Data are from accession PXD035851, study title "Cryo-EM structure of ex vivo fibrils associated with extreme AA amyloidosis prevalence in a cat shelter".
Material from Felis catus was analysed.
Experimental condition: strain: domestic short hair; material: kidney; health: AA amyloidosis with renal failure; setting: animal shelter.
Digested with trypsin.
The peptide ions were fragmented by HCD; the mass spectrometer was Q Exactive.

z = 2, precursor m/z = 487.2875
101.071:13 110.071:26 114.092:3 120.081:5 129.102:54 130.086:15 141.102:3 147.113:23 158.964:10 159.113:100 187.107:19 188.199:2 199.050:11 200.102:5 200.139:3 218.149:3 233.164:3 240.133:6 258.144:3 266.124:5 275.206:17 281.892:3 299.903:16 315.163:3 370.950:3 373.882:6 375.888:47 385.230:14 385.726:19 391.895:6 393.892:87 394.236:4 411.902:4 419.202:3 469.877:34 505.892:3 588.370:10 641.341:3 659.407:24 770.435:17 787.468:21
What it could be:
1. SVQAALEKK, 0.99
PTMs: none | Formula: C42H76N12O14 | Error: +0.1 ppm | Bond coverage: 5 of 8 | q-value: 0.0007 | Protein match: Enoyl-CoA hydratase 1 (ECH1, A0ABI8AAK7) | Residues whose order the peaks leave open: S1-V2, A5-E7
Fragment assignments: 147.113: y1, 275.206: y2, 588.370: y5, 659.407: y6, 787.468: y7, 394.236: y7²⁺, 187.107: b2, 315.163: b3, 129.102: y1-H2O, 130.086: y1-NH3, 770.435: y7-NH3, 385.230: y7-H2O²⁺, 385.726: y7-NH3²⁺, 159.113: a2, 200.102: int. QA, 240.133: int. EK-H2O, 258.144: int. EK, 101.071: imm Q